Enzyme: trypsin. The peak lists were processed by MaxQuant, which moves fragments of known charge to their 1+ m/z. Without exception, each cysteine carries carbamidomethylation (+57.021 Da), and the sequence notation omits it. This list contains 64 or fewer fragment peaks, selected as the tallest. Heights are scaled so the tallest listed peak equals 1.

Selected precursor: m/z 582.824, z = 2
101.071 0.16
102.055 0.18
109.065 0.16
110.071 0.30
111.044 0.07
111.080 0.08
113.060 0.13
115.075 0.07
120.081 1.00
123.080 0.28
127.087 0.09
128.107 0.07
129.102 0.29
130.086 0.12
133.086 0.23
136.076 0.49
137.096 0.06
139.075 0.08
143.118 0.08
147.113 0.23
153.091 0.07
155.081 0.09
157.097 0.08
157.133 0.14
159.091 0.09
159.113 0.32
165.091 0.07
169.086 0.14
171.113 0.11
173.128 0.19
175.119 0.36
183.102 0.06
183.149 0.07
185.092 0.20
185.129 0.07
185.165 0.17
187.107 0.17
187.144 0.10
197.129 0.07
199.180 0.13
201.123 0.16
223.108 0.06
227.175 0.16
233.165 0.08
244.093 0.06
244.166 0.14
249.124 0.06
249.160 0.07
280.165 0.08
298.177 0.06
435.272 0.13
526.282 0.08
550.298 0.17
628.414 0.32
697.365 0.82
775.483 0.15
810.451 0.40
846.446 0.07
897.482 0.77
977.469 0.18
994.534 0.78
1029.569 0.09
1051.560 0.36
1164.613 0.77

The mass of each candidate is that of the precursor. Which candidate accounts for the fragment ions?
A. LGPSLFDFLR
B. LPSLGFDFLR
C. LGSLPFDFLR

A, peptide LGPSLFDFLR. Matched b and y ions: 10 for A, 7 for B and 8 for C.

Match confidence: 0.99
Matched peaks: immonium F (120.081) | y5 (697.365) | y8 (994.534) | y7 (897.482) | y6 (810.451) | y1 (175.119) | y9 (1051.560) | y4 (550.298) | y3 (435.272) | b2 (171.113) | a2 (143.118) | internal PSL-H2O (280.165) | y9++ (526.282) | internal PSL (298.177)